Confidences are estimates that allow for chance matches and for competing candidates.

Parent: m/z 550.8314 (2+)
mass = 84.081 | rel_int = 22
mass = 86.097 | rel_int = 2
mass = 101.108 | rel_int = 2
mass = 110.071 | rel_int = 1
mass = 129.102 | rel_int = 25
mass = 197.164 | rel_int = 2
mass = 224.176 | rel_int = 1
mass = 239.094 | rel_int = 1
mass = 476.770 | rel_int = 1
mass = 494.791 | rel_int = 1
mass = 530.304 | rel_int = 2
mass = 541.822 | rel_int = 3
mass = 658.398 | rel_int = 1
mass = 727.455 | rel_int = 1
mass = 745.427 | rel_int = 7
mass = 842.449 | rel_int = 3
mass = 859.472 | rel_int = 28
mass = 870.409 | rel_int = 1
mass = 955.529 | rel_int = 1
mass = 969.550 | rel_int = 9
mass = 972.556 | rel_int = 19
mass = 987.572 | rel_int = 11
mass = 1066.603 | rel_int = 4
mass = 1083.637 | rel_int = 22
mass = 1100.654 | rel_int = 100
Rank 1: KLNSKRNQL
Confidence: 0.99
Modified residues: none; Chemical formula: C46H85N17O14; Share of listed intensity explained: 75%; Bonds covered: 7 of 8; Species: Homo sapiens; Neutral mass: 1099.648 Da; Residues the ladder does not order: N7-Q8
Explained peaks: 84.081 imm. K-NH3 | 86.097 imm. L/I | 101.108 a1 | 224.176 b2-H2O | 476.770 b8-NH3++ | 530.304 y4 | 541.822 parent-H2O++ | 658.398 y5 | 727.455 b6 | 745.427 y6 | 842.449 y7-NH3 | 859.472 y7 | 955.529 y8-NH3 | 969.550 b8 | 972.556 y8 | 1100.654 parent

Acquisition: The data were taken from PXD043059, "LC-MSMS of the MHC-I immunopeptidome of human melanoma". The sample was obtained from Homo sapiens. Sample conditions: extract: MHC class I immunoprecipitated peptides. No protease was added before measurement. Data were collected on orbitrap.